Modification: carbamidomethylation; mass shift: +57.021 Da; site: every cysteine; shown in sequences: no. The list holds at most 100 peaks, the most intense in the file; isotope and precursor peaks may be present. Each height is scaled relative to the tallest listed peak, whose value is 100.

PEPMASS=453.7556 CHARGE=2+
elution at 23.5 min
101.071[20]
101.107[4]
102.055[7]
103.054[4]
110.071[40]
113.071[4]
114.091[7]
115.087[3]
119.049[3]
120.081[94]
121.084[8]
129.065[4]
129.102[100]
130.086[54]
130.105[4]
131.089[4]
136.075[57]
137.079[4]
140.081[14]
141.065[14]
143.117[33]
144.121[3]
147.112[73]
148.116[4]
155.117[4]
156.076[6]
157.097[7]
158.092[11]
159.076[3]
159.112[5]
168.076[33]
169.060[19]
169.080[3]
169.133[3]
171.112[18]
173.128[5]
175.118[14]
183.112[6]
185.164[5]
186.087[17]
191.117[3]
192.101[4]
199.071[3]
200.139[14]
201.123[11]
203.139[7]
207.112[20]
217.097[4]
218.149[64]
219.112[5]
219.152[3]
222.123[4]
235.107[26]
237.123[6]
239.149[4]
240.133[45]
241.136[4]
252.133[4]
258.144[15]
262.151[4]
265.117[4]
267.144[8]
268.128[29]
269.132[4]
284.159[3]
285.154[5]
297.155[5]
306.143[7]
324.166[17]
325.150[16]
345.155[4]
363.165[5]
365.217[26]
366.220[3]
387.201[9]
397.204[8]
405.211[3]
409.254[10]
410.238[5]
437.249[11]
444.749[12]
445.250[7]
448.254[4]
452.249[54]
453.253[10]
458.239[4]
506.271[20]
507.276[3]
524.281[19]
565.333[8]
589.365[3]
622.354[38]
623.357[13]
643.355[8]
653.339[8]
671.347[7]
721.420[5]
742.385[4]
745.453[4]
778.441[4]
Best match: QGVGISFAK
Posterior probability: 0.99
Other contenders: nothing close
Modifications: none
Explained intensity: 70%
From protein: Thrombospondin-4 (THBS4, F7E0P3)
Precursor neutral mass: 905.497 Da
Labelled peaks: 147.112 -> y1, 218.149 -> y2, 365.217 -> y3, 565.333 -> y5, 622.354 -> y6, 721.420 -> y7, 778.441 -> y8, 186.087 -> b2, 285.154 -> b3, 129.102 -> y1-H2O, 130.086 -> y1-NH3, 200.139 -> y2-H2O, 201.123 -> y2-NH3, 168.076 -> b2-H2O, 169.060 -> b2-NH3, 267.144 -> b3-H2O, 268.128 -> b3-NH3, 324.166 -> b4-H2O, 325.150 -> b4-NH3, 437.249 -> b5-H2O, 524.281 -> b6-H2O, 671.347 -> b7-H2O, 742.385 -> b8-H2O, 101.071 -> a1, 158.092 -> a2, 444.749 -> precursor-H2O^2+, 143.117 -> internal-GI-CO, 157.097 -> internal-GV, 171.112 -> internal-GI, 191.117 -> internal-FA-CO, 207.112 -> internal-SF-CO, 217.097 -> internal-SF-H2O, 219.112 -> internal-FA, 235.107 -> internal-SF, 240.133 -> internal-GIS-H2O, 258.144 -> internal-GIS, 306.143 -> internal-SFA, 405.211 -> internal-GISF, 101.107 -> imm K, 120.081 -> imm F, 121.084 -> imm F isotope, 130.105 -> y1-H2O isotope, 131.089 -> y1-NH3 isotope, 144.121 -> internal-GI-CO isotope, 148.116 -> y1 isotope, 169.080 -> b2-H2O isotope, 219.152 -> y2 isotope, 241.136 -> internal-GIS-H2O isotope, 269.132 -> b3-NH3 isotope, 366.220 -> y3 isotope, 445.250 -> precursor-H2O^2+ isotope, 623.357 -> y6 isotope

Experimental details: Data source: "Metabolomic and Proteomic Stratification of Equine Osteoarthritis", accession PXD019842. The sample was taken from Equus caballus. Conditions of this sample: material: synovial fluid; extract: ProteoMiner depleted. The proteins were cleaved with trypsin. Data acquired on Q Exactive.